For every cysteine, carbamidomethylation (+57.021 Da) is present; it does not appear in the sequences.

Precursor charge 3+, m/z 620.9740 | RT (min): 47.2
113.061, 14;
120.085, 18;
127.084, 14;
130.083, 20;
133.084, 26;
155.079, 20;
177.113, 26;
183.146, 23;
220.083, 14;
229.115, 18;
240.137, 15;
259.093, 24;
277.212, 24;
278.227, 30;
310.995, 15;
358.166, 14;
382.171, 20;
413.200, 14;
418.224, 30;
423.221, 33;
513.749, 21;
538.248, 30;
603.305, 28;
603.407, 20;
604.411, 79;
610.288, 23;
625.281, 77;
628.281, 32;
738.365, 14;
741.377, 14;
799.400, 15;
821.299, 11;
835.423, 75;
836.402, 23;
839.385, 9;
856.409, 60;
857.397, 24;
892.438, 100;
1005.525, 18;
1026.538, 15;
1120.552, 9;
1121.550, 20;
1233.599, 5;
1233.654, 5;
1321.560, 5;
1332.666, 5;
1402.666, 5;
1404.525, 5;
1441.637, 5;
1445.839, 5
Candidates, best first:
#1 NGVEEVLDLGPLSDFEK - secure, 99%
Precursor error: -8.1 ppm; Share of listed intensity explained: 45%; Backbone bonds with an ion: 9 of 16; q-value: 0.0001; Observed mass: 1859.900 Da; Residues the ladder does not order: N1-V6, F15-K17
Interpreted peaks: internal EE (259.09), b4-H2O (382.17), internal PLSD (413.20), y3 (423.22), y4 (538.25), b6-H2O (610.29), y5 (625.28), y6 (738.37), b7 (741.38), y7 (835.42), b8-NH3 (839.39), b8 (856.41), y8 (892.44), y9 (1005.53), y10 (1120.55), y11 (1233.65)

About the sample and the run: Sample from Arabidopsis thaliana. Proteins were digested with trypsin. What were the spectra measured on? TripleTOF 5600.